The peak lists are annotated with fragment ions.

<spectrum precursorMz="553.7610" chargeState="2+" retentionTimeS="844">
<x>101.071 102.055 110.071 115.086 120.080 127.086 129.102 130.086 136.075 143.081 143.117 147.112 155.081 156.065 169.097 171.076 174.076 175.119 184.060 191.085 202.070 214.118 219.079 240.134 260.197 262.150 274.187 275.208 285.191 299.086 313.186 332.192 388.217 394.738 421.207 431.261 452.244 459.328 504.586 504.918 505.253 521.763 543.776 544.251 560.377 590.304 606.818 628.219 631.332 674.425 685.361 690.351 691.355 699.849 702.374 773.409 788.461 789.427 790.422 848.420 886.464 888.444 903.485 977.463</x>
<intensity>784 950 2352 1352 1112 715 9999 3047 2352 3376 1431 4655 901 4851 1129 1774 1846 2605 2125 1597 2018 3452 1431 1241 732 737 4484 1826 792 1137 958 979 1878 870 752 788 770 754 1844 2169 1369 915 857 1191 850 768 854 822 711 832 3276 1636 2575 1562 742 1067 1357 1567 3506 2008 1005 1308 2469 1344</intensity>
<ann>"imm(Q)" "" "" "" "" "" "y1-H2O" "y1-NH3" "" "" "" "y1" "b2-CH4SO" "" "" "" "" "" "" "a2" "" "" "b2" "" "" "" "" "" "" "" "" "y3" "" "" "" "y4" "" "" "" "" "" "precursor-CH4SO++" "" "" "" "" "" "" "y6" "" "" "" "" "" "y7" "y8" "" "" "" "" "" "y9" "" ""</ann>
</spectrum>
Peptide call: M[Oxidation]ADAAAQ[Deamidated]VGQK
Estimated confidence: secure
PTMs: oxidation on M1 and deamidation on Q7
Chemical formula: C44H75N13O18S
Matched intensity: 26%
Bonds covered: 7 of 10
Protein: Oleosin (LOC104222876, A0A1U7W5M3)
Protein positions: 135-145
Neutral mass: 1105.507 Da
Residues the ladder does not order: M1-A2, A6-Q7, G9-Q10

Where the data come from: Sample: Nicotiana benthamiana. Leaf lysate GFP-Trap affinity capture, SDS elution, stacking-gel concentration, reduction/alkylation, in-gel trypsin digestion; nanoLC (EASY-nLC 1000, PepMap C18) MS/MS on Q Exactive. Experimental condition: material: leaf GFP affinity capture eluate; extract: GFP-Trap pull-down, in-gel trypsin digest. Proteins were proteolysed with trypsin. The experiment used Q Exactive as its mass spectrometer.